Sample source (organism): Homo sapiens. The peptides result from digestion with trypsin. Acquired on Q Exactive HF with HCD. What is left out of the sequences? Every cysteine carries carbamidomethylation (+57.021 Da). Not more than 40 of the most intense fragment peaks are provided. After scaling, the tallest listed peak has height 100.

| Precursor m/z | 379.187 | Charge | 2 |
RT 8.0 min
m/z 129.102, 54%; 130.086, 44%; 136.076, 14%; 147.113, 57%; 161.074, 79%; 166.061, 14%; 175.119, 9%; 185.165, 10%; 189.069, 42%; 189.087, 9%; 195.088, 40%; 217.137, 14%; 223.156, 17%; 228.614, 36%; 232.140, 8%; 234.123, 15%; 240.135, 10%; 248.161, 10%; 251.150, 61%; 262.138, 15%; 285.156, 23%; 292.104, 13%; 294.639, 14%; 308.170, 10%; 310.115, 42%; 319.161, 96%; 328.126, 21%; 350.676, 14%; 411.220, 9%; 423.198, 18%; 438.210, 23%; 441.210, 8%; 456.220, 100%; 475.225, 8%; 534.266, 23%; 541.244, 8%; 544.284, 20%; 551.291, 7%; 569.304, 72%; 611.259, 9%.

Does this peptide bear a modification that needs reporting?
No, nothing to report.

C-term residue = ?
K, lysine.

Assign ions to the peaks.
129.10: y1-H2O
130.09: y1-NH3
147.11: y1
161.07: a2
189.07: b2
195.09: HG internal
223.16: LH-CO internal
228.61: y4²⁺
251.15: LH internal
262.14: y2
285.16: y5²⁺
308.17: LHG internal
310.12: HGD internal
319.16: y3
350.68: y6²⁺
423.20: LHGD internal
438.21: y4-H2O
456.22: y4
551.29: y5-H2O
569.30: y5
611.26: b6

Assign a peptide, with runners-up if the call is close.
GMLHGDK - 0.99

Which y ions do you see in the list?
y1, y2, y3, y4, y5 and y6.

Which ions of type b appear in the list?
b2 and b6.

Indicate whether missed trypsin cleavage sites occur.
Zero.